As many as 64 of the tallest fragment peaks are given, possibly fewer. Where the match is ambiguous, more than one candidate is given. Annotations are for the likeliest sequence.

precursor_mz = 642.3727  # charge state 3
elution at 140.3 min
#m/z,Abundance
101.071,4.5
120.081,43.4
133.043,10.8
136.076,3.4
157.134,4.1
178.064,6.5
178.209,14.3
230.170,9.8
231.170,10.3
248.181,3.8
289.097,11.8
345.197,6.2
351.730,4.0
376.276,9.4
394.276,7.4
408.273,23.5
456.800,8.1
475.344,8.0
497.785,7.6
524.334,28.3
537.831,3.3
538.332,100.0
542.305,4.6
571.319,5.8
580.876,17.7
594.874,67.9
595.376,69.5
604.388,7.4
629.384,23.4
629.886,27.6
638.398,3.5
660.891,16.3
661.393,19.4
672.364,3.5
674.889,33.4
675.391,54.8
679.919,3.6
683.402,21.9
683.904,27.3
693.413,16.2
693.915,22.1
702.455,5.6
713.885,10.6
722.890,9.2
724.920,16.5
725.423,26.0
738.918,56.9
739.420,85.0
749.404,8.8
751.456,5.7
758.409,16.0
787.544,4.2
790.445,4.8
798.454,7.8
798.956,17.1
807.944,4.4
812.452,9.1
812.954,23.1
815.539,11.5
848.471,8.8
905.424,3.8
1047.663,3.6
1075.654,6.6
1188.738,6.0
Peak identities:
m/z 231.170: y2
m/z 345.197: b1
m/z 702.455: b2
m/z 351.730: b2++
m/z 815.539: b3
m/z 408.273: b3++
m/z 456.800: b4++
m/z 1075.654: b5
m/z 538.332: b5++
m/z 1188.738: b6
m/z 594.874: b6++
m/z 674.889: b7++
m/z 738.918: b8++
m/z 812.452: b9++
m/z 787.544: a3
m/z 1047.663: a5
m/z 101.071: imm Q
m/z 120.081: imm F
m/z 133.043: imm C(cam)
m/z 136.076: imm Y
m/z 230.170: whole tag
m/z 595.376: b6++ isotope
m/z 675.391: b7++ isotope
m/z 739.420: b8++ isotope
Top candidate: [+229.1629]-DK[+229.1629]LPYIC[+57.0215]QFAIV (very strong, 99%)
Modifications: a TMT 6/10/11-plex tag on the N-terminus, a TMT 6/10/11-plex tag on K2 and carbamidomethylation on C7; Calculated mass: 1924.0898 Da; Precursor mass error: +3.4 ppm; Share of listed intensity explained: 57%; Bonds covered: 10 of 11; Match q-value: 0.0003; Protein: C-type lectin domain family 3 member B (CLEC3B, A0ABI8ARZ4)

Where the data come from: Organism: Felis catus. Enzyme used for proteolysis: trypsin. The instrument in this experiment was Orbitrap Fusion Lumos.